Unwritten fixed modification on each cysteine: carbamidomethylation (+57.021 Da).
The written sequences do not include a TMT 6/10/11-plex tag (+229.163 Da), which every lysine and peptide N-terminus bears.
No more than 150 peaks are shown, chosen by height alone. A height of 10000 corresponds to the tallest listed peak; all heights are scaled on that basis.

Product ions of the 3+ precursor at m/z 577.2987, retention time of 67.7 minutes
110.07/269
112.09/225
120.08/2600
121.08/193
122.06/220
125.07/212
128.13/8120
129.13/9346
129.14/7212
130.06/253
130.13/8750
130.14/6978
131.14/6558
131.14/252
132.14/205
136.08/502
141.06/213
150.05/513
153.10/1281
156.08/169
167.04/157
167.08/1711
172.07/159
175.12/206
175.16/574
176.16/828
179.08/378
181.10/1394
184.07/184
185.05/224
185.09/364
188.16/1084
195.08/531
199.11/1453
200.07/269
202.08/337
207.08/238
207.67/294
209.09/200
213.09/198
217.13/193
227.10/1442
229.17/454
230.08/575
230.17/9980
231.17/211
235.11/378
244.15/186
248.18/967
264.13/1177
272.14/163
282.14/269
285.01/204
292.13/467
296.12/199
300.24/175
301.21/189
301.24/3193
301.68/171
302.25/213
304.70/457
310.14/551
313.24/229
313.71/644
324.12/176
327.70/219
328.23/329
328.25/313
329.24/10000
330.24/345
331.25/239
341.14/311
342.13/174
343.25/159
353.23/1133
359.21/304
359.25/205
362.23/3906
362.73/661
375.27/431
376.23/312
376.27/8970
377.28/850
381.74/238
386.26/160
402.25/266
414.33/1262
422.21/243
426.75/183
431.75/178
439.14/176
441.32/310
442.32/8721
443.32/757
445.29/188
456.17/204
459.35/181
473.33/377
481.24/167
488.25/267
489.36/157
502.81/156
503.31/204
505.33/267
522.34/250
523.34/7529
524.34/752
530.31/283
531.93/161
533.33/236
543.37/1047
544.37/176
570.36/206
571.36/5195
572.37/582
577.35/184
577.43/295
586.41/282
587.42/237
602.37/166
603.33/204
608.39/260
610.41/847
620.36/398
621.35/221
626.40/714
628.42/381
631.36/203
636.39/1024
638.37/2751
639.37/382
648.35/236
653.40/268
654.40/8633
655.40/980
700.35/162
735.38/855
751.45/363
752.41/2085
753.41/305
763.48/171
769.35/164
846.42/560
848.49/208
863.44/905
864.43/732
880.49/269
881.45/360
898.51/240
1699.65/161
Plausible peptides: {"VIET[Phospho]PENDFK": "very strong, 99%"}
Theoretical neutral mass: 1728.8741 Da; Error: +0.1 ppm; Explained intensity: 77%; Bond coverage: 8 of 9; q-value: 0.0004; Taxon: Homo sapiens
Annotation: immonium F = 120.08 | immonium F isotope = 121.08 | reporter ion = 128.13 | reporter ion = 129.13 | reporter ion = 129.14 | reporter ion = 130.13 | reporter ion = 130.14 | reporter ion = 131.14 | reporter ion = 131.14 | reporter ion isotope = 132.14 | PE-CO internal = 199.11 | ND-CO internal = 202.08 | PE-H2O internal = 209.09 | PE internal = 227.10 | ND internal = 230.08 | intact tag = 230.17 | intact tag isotope = 231.17 | a1+ = 301.24 | a1+ isotope = 302.25 | b1+ = 329.24 | b1+ isotope = 330.24 | PEN internal = 341.14 | y1-NH3+ = 359.25 | y1+ = 376.27 | y1+ isotope = 377.28 | a2+ = 414.33 | b2+ = 442.32 | b2+ isotope = 443.32 | PEND internal = 456.17 | y6-NH3++ = 481.24 | y2-H2O+ = 505.33 | y2+ = 523.34 | y2+ isotope = 524.34 | a3+ = 543.37 | a3+ isotope = 544.37 | b3+ = 571.36 | b3+ isotope = 572.37 | y3-H2O+ = 620.36 | y3-NH3+ = 621.35 | y3+ = 638.37 | y3+ isotope = 639.37 | b4-H3PO4+ = 654.40 | b4-H3PO4+ isotope = 655.40 | y4-NH3+ = 735.38 | b5-H3PO4+ = 751.45 | y4+ = 752.41 | y4+ isotope = 753.41 | y5-H2O+ = 863.44 | y5-NH3+ = 864.43 | b6-H3PO4+ = 880.49 | y5+ = 881.45

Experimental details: Sample species: Homo sapiens. Sample details: strain: KKU-213; material: biliary tract cancer cells; extract: IMAC phosphopeptide enrichment. Protease: trypsin. The instrument used was Q Exactive.